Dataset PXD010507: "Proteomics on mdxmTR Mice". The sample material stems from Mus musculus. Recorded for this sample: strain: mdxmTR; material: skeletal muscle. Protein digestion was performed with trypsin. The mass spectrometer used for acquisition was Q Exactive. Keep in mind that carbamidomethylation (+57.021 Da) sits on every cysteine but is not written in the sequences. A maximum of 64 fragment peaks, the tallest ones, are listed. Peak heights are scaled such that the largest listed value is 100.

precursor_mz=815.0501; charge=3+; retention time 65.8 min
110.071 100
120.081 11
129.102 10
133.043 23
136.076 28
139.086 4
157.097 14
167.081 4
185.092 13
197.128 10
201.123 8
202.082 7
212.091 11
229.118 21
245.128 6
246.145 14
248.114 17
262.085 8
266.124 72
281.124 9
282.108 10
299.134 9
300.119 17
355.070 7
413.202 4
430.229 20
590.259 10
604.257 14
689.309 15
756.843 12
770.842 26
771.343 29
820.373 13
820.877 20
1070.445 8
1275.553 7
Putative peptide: AGHPFMWNEHLGYVLTCPSNL (90%)
PTMs: only the fixed ones | Monoisotopic mass: 2442.1249 Da | Precursor mass error: +1.5 ppm | Intensity explained: 84% | Bond coverage: 9 of 20 | Organism: Mus musculus | Peptide ends: one end was not made by the enzyme | Stretches of unproven order: A1-H3, P4-E9, L11-G12, L15-T16, P18-S19, N20-L21
Peaks accounted for: 110.071 immonium H, 120.081 immonium F, 133.043 immonium C(cam), 136.076 immonium Y, 157.097 internal PS-CO, 167.081 internal PS-H2O, 185.092 internal PS, 202.082 internal SN, 229.118 y2-NH3, 245.128 internal PF, 246.145 y2, 248.114 b3-H2O, 262.085 internal TC, 266.124 b3, 281.124 internal PSN-H2O, 299.134 internal PSN, 413.202 y4-NH3, 430.229 y4, 590.259 y5, 604.257 b10 2+, 689.309 b12 2+, 770.842 b13 2+, 771.343 b13 2+ isotope, 820.373 b14 2+, 820.877 b14 2+ isotope, 1070.445 b9